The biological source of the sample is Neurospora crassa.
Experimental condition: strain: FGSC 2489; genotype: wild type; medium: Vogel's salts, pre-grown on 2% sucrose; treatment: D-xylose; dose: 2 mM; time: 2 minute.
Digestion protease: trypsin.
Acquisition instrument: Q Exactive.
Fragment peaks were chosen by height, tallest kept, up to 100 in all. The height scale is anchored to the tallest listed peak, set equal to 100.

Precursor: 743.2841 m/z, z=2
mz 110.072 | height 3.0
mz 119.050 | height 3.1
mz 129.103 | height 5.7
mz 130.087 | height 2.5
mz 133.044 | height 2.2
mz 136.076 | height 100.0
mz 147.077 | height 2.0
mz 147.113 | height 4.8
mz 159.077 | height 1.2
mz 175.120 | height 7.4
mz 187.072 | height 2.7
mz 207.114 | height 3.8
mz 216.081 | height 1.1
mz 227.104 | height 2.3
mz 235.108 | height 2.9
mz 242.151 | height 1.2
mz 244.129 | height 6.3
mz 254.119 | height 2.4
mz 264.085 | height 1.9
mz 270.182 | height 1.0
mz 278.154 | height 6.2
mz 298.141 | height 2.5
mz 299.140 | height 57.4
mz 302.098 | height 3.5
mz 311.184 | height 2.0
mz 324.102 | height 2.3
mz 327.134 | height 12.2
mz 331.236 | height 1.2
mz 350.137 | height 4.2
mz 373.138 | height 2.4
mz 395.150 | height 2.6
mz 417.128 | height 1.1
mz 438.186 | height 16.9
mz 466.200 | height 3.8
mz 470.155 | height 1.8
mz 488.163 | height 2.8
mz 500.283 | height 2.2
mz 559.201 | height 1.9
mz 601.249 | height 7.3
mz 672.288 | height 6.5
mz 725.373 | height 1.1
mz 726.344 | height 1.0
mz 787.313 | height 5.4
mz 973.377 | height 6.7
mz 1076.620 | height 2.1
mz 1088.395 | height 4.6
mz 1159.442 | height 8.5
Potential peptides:
- YYADGEDAYC[+57.0215]MK	99%
PTMs: carbamidomethylation on C10 | Molecular formula: C64H88N14O23S2 | Error: -3.5 ppm | Bonds covered: 9 of 11 | From protein: N-acetyltransferase complex ARD1 subunit (NCU08944, V5IM13) | Residues: 147-158 | Precursor neutral mass: 1484.554 Da | Order taken from the database: G5-E6
Labelled peaks:
ion	m/z
y1-H2O	129.103
y1-NH3	130.087
imm(C(cam))	133.044
imm(Y)	136.076
y1	147.113
internal AD-CO	159.077
internal AD	187.072
internal YA-CO	207.114
internal YA	235.108
y2	278.154
a2	299.140
internal DGE	302.098
internal YC[+57.0215]	324.102
b2	327.134
internal YAD	350.137
internal ADGE	373.138
internal DGED	417.128
y3	438.186
y4	601.249
y5	672.288
y6	787.313
y8	973.377
y9	1088.395
y10	1159.442